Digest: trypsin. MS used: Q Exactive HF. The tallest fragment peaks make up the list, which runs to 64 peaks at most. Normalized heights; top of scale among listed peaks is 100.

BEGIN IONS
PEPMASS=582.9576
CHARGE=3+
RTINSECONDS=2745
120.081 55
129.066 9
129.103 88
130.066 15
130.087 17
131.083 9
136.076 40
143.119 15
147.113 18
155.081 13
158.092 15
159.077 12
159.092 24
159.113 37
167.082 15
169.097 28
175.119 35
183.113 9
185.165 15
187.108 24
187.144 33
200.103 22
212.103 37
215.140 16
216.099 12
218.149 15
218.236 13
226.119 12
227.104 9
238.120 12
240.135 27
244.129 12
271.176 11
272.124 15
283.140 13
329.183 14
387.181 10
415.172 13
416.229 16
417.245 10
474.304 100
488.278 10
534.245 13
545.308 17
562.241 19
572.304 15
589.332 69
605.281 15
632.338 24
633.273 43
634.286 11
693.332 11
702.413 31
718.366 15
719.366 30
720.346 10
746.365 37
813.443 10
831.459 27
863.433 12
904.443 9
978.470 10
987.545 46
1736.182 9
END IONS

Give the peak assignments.
147.113  y1
218.149  y2
417.245  y4
488.278  y5
545.308  y6
632.338  y7
719.366  y8
904.443  y10
415.172  b4
562.241  b5
633.273  b6
746.365  b7
129.103  y1-H2O
130.087  y1-NH3
329.183  y3-NH3
534.245  a5
605.281  a6
718.366  a7
200.103  internal GAA
216.099  internal SGA
283.140  internal PNA
120.081  immonium F
136.076  immonium Y

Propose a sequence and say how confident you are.
GGYHFAIPNASSGAAQAK (99%)

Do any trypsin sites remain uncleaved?
Missed sites: 0.